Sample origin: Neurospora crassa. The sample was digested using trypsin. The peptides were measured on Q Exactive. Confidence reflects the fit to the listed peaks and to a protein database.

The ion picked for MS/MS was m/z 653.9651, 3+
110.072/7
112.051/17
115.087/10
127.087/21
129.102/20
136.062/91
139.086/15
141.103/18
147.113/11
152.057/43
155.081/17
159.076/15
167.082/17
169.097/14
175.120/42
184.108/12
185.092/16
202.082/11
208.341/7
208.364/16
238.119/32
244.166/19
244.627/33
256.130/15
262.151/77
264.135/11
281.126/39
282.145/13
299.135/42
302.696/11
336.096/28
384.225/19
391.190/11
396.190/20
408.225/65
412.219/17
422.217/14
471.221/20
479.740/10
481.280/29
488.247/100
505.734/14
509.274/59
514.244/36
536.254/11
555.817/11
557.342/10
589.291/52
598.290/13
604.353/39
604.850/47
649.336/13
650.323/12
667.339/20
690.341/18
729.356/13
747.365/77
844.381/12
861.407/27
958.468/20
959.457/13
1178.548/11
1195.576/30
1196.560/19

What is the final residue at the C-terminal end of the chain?
Arginine (R).

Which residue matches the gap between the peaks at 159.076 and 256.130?
Taking the difference yields 97.054, in agreement with proline (P), residue mass 97.053.

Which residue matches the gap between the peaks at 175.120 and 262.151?
The distance between the peaks is 87.031, which fits the residue mass of serine (S), 87.032.

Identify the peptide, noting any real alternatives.
1. TGPPSNLPAS[Phospho]PNGTTPESR (firm, 99%)

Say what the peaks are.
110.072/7 ?
112.051/17 ?
115.087/10 ?
127.087/21 int. GP-CO
129.102/20 ?
136.062/91 ?
139.086/15 ?
141.103/18 int. PA-CO
147.113/11 ?
152.057/43 ?
155.081/17 int. GP
159.076/15 b(2)
167.082/17 int. PS-H2O
169.097/14 int. PA
175.120/42 y(1)
184.108/12 ?
185.092/16 int. PS
202.082/11 int. SN
208.341/7 ?
208.364/16 ?
238.119/32 b(3)-H2O
244.166/19 ?
244.627/33 y(4)^2
256.130/15 b(3)
262.151/77 y(2)
264.135/11 int. PPS-H2O
281.126/39 int. PSN-H2O
282.145/13 int. PPS
299.135/42 int. PSN
302.696/11 ?
336.096/28 int. PAS[Phospho]
384.225/19 ?
391.190/11 y(3)
396.190/20 int. PPSN
408.225/65 ?
412.219/17 int. PSNL
422.217/14 ?
471.221/20 y(4)-NH3
479.740/10 y(9)^2
481.280/29 ?
488.247/100 y(4)
505.734/14 ?
509.274/59 int. PPSNL
514.244/36 y(10)-H3PO4^2
536.254/11 b(6)-H2O
555.817/11 ?
557.342/10 ?
589.291/52 y(5)
598.290/13 y(12)-H3PO4^2
604.353/39 ?
604.850/47 ?
649.336/13 b(7)-H2O
650.323/12 b(7)-NH3
667.339/20 b(7)
690.341/18 y(6)
729.356/13 y(7)-H2O
747.365/77 y(7)
844.381/12 y(8)-NH3
861.407/27 y(8)
958.468/20 y(9)
959.457/13 ?
1178.548/11 ?
1195.576/30 y(12)-H3PO4
1196.560/19 ?